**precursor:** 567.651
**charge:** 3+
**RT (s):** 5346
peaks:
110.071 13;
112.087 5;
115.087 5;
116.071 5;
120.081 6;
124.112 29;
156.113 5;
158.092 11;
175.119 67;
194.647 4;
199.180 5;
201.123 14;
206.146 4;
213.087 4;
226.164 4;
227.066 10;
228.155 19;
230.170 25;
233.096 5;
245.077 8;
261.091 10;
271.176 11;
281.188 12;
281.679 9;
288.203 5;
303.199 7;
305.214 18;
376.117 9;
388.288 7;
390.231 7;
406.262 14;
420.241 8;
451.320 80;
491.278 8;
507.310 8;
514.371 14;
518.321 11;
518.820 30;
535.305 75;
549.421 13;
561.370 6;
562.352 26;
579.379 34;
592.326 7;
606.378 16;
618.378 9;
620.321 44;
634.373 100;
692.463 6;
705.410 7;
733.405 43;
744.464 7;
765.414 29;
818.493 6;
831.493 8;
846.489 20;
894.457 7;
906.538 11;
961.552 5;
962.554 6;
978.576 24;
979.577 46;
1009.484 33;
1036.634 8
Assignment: (+304.21)-TEVMEDLQK(+304.21) (very strong, 99%)
PTMs: a TMTpro tag on the N-terminus and a TMTpro tag on K9
Theoretical neutral mass: 1699.9312 Da
Matched intensity: 43%
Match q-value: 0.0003
Precursor neutral mass: 1699.931 Da
Order taken from the database: none
Peak labels:
mz,ion
634.37,b(3)
451.32,y(1)
535.31,b(2)
579.38,y(2)
1009.48,b(6)
765.41,b(4)
562.35,y(2)-NH3
305.21,whole tag
606.38,a(3)
406.26,b(1)
376.12,int(MED)
281.68,y(2)-NH3++
507.31,a(2)
894.46,b(5)
561.37,y(2)-H2O
692.46,y(3)
226.16,y(1)++

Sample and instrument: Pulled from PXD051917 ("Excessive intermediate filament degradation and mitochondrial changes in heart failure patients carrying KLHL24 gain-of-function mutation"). The material is from Homo sapiens. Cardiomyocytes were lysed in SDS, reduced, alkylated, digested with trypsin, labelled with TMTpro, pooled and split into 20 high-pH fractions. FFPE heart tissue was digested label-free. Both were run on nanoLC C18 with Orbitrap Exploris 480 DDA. Proteins were subjected to digestion with trypsin. Measured on Orbitrap Exploris 480 (HCD).